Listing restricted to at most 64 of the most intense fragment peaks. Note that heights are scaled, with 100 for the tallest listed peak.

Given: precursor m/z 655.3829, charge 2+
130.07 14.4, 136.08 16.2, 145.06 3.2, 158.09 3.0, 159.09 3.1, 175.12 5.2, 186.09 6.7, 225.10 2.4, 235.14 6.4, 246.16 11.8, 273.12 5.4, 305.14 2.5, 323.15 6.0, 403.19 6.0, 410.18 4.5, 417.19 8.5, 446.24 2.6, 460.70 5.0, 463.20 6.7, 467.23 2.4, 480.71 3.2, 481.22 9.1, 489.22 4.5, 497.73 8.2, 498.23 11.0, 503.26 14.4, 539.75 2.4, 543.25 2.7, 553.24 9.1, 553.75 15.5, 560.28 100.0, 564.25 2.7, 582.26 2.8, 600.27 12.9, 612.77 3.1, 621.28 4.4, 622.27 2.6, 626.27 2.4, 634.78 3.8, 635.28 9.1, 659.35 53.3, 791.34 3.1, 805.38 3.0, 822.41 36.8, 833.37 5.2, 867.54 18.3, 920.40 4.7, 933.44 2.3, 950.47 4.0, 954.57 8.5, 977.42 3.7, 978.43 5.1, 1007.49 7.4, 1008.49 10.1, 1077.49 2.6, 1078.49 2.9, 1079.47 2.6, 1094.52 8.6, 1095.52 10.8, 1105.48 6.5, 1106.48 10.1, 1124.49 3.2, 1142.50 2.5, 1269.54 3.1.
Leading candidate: LNQSPSLAPVKR
Posterior probability: 0.90
Alternative assignments: none found
Modifications: none
Theoretical neutral mass: 1308.7514 Da
Error: -0.1 ppm
Explained intensity: 6%
Backbone bonds with an ion: 3 of 11
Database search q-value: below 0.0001
From protein: Activity-dependent neuroprotector homeobox protein (ADNP, Q9H2P0)
Residues: 706-717
Order not shown by the fragments: L1-Q3, P5-K11
Fragment annotation: 175.12 -> y1; 867.54 -> y8; 954.57 -> y9; 158.09 -> y1-NH3
Probable co-eluting peptide: NAHSATTWSGQYVGGAEAR/3 at m/z 654.97, with 186.09 -> b2; 246.16 -> y2; 323.15 -> b3; 410.18 -> b4; 446.24 -> y4; 481.22 -> b5; 503.26 -> y5; 560.28 -> y6; 582.26 -> b6; 659.35 -> y7; 822.41 -> y8; 950.47 -> y9; 1007.49 -> y10; 1094.52 -> y11

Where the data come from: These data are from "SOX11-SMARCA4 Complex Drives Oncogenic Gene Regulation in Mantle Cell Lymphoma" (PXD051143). The sample originates from Homo sapiens. Sample details: strain: JVM2; material: nuclear protein extract; genotype: BioID2-SOX11 fusion; treatment: doxycycline 0.1 ug/mL and biotin 50 uM; time: 24 h; extract: streptavidin pull-down of biotinylated proteins. Peptides were generated by digestion with trypsin. The fragmentation method was HCD, and the measurements were made on Orbitrap Fusion Lumos.